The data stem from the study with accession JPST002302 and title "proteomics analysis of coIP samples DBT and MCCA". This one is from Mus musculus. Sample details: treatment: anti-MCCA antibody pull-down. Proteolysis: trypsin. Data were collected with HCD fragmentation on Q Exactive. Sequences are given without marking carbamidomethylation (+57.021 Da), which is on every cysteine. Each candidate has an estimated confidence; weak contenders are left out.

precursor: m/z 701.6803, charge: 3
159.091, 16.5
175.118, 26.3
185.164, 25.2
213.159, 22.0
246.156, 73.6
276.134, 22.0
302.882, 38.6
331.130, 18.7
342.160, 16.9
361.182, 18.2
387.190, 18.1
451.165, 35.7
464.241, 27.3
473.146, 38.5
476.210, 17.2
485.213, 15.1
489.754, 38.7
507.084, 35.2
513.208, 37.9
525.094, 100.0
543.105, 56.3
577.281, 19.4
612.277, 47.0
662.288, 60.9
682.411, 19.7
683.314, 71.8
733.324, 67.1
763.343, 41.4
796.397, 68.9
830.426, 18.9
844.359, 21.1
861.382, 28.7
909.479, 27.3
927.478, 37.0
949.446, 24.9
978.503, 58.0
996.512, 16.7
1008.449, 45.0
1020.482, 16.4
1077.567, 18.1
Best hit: (+26)-FSDHVALLSVFQAWDDAR
Match probability: 0.70
Not ruled out: none found
Precursor neutral mass: 2102.019 Da
Peaks accounted for:
246.16 → y2
683.31 → b6
796.40 → b7
733.32 → y6
662.29 → y5
978.50 → b9-H2O
612.28 → b5
1008.45 → y8
489.75 → b9-H2O++
513.21 → b4
861.38 → y7
909.48 → b8
175.12 → y1
276.13 → int FQ
844.36 → y7-NH3
361.18 → y3
1077.57 → b10-H2O
476.21 → y4
342.16 → b6++
996.51 → b9
159.09 → imm. W
485.21 → a4